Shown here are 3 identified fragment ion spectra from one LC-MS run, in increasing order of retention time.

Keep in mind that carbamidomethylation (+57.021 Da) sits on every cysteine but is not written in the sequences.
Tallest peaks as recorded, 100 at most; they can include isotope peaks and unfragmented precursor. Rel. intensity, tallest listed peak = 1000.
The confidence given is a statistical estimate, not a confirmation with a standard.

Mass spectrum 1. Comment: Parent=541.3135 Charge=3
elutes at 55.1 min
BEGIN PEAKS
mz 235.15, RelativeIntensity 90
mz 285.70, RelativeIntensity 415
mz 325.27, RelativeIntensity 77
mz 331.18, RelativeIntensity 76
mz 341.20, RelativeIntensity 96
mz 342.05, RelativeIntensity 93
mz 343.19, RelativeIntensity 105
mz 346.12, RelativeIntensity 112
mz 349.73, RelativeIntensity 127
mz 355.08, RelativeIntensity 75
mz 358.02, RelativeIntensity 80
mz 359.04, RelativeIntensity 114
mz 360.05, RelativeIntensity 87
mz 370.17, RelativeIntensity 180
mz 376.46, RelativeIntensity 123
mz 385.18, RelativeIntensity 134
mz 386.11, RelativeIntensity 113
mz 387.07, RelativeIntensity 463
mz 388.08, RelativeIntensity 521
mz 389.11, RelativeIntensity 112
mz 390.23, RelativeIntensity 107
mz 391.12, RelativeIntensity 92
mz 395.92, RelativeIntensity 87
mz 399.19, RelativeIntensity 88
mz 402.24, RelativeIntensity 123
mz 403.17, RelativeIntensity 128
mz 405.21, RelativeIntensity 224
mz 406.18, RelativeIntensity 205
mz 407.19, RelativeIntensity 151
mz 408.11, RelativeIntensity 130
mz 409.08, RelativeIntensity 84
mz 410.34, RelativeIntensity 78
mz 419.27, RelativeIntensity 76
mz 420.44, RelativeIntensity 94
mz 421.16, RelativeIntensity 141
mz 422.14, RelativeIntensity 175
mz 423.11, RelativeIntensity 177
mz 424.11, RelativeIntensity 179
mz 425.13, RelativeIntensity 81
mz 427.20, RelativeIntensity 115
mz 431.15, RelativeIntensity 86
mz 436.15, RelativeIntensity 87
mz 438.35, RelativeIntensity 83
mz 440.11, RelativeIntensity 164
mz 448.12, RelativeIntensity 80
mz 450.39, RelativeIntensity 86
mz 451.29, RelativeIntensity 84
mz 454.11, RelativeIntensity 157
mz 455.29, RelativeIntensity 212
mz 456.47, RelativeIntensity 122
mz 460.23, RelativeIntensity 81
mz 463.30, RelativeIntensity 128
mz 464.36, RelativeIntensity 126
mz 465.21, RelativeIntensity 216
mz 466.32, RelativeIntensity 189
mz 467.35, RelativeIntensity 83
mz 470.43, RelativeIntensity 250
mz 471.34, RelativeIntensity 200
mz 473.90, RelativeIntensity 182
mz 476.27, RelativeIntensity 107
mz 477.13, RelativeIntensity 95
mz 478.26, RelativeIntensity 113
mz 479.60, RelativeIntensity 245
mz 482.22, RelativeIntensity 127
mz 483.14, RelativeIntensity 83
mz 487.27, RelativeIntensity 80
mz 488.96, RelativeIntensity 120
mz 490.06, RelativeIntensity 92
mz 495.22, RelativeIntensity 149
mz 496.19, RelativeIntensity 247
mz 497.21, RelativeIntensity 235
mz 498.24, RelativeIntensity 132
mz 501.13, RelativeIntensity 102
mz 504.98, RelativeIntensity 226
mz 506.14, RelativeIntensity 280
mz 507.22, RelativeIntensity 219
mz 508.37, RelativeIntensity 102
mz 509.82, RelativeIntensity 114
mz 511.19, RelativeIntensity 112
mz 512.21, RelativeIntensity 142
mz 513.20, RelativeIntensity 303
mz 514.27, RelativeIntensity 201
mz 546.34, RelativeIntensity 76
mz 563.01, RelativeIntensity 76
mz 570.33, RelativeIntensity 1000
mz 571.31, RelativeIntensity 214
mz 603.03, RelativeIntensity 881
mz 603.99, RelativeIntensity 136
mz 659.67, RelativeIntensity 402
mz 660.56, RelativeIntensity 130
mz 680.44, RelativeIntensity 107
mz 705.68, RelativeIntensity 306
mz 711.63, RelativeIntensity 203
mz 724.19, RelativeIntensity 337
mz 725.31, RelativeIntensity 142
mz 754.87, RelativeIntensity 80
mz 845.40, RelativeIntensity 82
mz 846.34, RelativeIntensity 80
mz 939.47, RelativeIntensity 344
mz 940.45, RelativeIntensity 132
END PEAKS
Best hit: LVVAANELEIPAVQR - 90%
Modifications: none
Formula: C72H124N20O22
Explained intensity: 20%
Protein's organism: Trypanosoma cruzi
Assignments: [(402.24, "y3"), (570.33, "y5"), (285.70, "y5++"), (463.30, "y8++"), (705.68, "y13++"), (754.87, "y14++"), (939.47, "b9"), (470.43, "b9++"), (724.19, "b14++"), (571.31, "y5 13C"), (940.45, "b9 13C")]

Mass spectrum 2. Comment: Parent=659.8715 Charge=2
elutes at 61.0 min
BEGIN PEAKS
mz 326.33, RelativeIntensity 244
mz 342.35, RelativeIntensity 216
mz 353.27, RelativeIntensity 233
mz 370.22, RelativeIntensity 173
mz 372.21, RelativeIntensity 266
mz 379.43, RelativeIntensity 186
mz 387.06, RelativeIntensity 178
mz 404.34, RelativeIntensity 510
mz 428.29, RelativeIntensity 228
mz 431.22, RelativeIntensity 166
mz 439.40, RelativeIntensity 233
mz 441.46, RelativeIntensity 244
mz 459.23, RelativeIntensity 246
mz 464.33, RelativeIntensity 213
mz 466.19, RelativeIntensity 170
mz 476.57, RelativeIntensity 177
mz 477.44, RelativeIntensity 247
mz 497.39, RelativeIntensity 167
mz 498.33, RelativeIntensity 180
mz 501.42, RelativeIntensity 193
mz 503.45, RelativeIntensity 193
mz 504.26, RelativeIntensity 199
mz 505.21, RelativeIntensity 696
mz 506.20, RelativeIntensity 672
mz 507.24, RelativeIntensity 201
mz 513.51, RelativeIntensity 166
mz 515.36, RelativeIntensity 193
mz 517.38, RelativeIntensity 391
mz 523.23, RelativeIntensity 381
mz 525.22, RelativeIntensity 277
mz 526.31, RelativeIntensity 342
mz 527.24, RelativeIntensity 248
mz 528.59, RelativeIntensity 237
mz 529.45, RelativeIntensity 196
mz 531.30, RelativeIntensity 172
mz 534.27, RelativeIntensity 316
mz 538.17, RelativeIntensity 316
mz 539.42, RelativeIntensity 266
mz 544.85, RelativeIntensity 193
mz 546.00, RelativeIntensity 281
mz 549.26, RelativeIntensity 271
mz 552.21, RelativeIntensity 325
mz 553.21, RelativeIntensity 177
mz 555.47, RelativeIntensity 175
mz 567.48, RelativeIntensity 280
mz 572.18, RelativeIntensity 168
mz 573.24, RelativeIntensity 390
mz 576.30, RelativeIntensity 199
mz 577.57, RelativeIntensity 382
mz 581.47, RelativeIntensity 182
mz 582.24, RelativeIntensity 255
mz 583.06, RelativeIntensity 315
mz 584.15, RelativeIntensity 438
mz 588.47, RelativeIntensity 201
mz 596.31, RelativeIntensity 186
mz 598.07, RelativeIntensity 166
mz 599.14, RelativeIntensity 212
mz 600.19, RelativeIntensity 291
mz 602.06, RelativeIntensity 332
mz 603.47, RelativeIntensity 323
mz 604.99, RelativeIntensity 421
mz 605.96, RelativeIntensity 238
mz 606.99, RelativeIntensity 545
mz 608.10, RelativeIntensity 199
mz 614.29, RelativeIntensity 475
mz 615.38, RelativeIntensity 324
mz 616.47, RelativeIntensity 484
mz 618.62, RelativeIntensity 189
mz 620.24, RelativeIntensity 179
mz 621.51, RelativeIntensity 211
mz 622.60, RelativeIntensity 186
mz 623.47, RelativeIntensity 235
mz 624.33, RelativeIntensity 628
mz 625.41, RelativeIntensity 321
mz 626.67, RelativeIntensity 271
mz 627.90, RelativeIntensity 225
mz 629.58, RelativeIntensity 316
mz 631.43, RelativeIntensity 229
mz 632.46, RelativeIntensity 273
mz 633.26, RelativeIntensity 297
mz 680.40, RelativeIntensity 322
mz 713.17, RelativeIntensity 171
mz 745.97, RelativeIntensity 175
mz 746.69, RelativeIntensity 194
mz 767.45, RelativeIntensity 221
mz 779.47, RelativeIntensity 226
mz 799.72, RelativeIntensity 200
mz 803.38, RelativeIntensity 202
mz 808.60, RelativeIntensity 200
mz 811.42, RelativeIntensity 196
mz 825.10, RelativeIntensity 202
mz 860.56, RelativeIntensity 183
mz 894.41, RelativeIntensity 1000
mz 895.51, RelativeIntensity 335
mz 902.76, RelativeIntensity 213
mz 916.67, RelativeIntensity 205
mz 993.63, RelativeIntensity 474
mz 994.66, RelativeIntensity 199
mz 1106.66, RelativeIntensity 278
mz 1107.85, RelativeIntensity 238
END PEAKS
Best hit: VLIVDDFIATGR - 90%
Modifications: none
Formula: C60H99N15O18
Explained intensity: 14%
Protein's organism: Trypanosoma cruzi
Assignments: [(404.34, "y4"), (517.38, "y5"), (779.47, "y7"), (894.41, "y8"), (993.63, "y9"), (1106.66, "y10"), (326.33, "b3"), (895.51, "y8 13C"), (994.66, "y9 13C"), (1107.85, "y10 13C")]

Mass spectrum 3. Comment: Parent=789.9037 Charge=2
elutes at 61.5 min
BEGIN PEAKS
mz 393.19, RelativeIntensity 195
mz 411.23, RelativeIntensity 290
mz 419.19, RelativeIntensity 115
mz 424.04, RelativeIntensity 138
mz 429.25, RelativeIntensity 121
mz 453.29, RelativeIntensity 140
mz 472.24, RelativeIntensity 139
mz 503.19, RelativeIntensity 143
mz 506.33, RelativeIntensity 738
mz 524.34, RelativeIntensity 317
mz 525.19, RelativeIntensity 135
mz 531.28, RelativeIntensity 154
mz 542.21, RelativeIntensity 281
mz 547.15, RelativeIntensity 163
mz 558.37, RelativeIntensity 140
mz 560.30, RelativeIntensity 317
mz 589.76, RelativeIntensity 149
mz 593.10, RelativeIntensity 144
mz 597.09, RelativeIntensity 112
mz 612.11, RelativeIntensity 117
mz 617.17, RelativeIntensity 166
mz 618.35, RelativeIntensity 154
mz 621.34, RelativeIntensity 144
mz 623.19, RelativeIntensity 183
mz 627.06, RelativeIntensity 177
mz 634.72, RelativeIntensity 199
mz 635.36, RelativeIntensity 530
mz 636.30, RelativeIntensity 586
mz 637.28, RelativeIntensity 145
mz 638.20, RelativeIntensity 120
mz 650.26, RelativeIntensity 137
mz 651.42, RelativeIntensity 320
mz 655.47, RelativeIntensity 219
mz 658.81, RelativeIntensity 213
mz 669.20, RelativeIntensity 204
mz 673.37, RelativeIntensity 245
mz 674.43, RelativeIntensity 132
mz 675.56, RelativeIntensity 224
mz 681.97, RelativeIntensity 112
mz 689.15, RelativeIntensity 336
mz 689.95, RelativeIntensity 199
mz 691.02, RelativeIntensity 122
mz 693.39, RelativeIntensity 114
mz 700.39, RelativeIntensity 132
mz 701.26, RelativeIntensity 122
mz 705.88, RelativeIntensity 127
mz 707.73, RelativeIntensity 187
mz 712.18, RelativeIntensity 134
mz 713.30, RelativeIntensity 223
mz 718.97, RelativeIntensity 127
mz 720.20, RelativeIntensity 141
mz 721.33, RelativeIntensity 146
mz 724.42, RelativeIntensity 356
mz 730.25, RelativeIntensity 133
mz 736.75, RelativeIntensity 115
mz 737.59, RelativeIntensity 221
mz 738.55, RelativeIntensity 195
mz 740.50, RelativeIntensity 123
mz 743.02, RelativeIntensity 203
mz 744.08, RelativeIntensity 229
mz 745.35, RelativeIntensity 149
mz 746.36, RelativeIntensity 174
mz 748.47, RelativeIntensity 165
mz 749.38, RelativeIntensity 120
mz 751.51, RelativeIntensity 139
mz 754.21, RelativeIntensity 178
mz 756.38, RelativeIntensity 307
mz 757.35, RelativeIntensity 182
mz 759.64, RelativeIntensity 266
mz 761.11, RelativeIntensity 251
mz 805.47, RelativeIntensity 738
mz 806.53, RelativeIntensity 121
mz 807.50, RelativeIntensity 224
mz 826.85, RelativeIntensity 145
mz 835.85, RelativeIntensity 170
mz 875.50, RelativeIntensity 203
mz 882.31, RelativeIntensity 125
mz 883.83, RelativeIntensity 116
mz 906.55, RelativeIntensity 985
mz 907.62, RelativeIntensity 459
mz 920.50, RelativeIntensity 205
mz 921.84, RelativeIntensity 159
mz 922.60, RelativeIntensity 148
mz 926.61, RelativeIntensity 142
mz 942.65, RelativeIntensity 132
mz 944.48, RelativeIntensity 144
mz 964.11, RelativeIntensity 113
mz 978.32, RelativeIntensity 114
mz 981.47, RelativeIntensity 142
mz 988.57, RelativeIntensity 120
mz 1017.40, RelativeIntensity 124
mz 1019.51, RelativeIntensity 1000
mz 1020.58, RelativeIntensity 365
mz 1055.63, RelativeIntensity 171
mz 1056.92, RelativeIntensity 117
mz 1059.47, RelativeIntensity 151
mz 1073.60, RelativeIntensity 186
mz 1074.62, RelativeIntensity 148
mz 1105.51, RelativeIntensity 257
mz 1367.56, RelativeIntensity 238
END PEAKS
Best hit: EDTTIITGLESPFR - 99%
Modifications: none
Formula: C69H111N17O25
Explained intensity: 34%
Protein's organism: Trypanosoma cruzi
Assignments: [(506.33, "y4"), (635.36, "y5"), (748.47, "y6"), (805.47, "y7"), (906.55, "y8"), (1019.51, "y9"), (560.30, "b5"), (673.37, "b6"), (944.48, "b9"), (1073.60, "b10"), (429.25, "b4-H2O"), (542.21, "b5-H2O"), (756.38, "b7-H2O"), (419.19, "y3 or a4"), (674.43, "b6 13C"), (757.35, "b7-H2O 13C"), (806.53, "y7 13C"), (907.62, "y8 13C"), (1020.58, "y9 13C"), (1074.62, "b10 13C")]

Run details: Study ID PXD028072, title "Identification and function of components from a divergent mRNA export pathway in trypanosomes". The sample derives from Trypanosoma cruzi Dm28c. Affinity-purified proteins were run into 4–12% NuPAGE gel, silver-stained, excised and digested in-gel with trypsin; peptides were analysed by nano LC-MS/MS on C18 with an Orbitrap (data-dependent CID). Sample details: strain: Dm28c; genotype: wild type. Enzymatic digestion was performed using trypsin. What were the spectra measured on? LTQ Orbitrap XL ETD. Fragment m/z values are accurate only to about 0.5.